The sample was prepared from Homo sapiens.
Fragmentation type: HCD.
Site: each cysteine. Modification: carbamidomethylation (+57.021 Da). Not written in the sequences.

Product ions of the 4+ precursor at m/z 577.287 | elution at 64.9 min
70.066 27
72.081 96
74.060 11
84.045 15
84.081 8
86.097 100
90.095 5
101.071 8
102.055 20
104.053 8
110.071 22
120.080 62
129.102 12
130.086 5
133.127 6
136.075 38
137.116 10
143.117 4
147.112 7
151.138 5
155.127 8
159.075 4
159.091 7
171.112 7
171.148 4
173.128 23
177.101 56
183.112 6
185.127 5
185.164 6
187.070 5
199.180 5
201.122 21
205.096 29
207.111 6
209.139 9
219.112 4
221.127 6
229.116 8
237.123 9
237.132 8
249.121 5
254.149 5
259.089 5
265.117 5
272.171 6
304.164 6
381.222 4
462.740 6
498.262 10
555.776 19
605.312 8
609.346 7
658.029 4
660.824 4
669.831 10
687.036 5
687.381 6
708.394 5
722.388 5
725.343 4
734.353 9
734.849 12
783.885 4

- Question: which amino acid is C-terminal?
  Lysine [K].

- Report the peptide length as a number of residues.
  21 residues long.

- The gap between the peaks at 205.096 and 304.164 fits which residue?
  The two peaks differ by 99.068; this matches valine (V), residue mass 99.068.

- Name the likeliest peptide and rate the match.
  GFVTYATVEEVDAAMNARPHK
Probability: 99%

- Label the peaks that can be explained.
  70.066: immonium P, 72.081: immonium V, 74.060: y1²⁺, 84.045: immonium E-H2O, 84.081: immonium K-NH3, 102.055: immonium E, 104.053: immonium M, 110.071: immonium H, 120.080: immonium F, 129.102: y1-H2O, 130.086: y1-NH3, 136.075: immonium Y, 147.112: y1, 159.075: internal DA-CO, 173.128: internal VT-CO, 177.101: a2, 183.112: internal VT-H2O, 187.070: internal DA, 201.122: internal VT, 205.096: b2, 229.116: internal VE, 237.123: internal TY-CO, 265.117: internal TY, 304.164: b3, 381.222: y3, 462.740: y8²⁺, 498.262: y9²⁺, 555.776: y10²⁺, 605.312: y11²⁺, 660.824: y12-H2O²⁺, 669.831: y12²⁺, 725.343: y13-H2O²⁺, 734.353: y13²⁺, 734.849: y13²⁺ isotope, 783.885: y14²⁺

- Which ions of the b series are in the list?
  b2 and b3.